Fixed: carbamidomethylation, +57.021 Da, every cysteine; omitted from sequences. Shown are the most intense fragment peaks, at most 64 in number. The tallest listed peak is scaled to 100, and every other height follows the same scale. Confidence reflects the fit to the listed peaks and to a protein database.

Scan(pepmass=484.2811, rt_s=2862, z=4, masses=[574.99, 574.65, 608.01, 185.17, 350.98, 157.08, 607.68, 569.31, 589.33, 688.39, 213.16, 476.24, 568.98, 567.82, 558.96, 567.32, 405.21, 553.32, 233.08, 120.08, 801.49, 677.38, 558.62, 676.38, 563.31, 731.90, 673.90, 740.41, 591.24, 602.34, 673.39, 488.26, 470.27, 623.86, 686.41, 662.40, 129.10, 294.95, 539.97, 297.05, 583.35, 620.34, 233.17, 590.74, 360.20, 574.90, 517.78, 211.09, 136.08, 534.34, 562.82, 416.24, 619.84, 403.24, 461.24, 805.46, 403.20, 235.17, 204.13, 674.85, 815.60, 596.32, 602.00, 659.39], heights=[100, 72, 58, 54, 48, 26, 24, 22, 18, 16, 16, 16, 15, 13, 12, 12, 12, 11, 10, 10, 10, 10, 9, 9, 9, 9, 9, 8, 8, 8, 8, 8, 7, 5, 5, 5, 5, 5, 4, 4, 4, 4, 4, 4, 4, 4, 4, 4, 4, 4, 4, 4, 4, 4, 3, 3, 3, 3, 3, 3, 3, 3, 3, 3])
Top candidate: LVNKQINWHLVLASNGK
Confidence in the match: very strong
Modified residues: none | Mass error: +2.9 ppm | Backbone bonds with an ion: 12 of 16 | Source protein: NBAS subunit of NRZ tethering complex (NBAS, A2RRP1) | Location: 83-99 | Taxon: Homo sapiens
Identified fragments:
129.10	y1-H2O
185.17	a2
204.13	y2
213.16	b2
405.21	y4
416.24	b10+++
470.27	int VNKQ
476.24	y5
562.82	y10++
567.32	b9++
567.82	b9++ iso1
574.65	y15+++
574.99	y15+++ iso1
583.35	b5
589.33	y6
607.68	y16+++
619.84	y11++
620.34	y11++ iso1
623.86	b10++
673.39	b11++
673.90	b11++ iso1
676.38	y12++
688.39	y7
731.90	y13-NH3++
740.41	y13++
801.49	y8

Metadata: The sample was prepared from Homo sapiens. The enzyme used for digestion was trypsin. Fragmentation | HCD.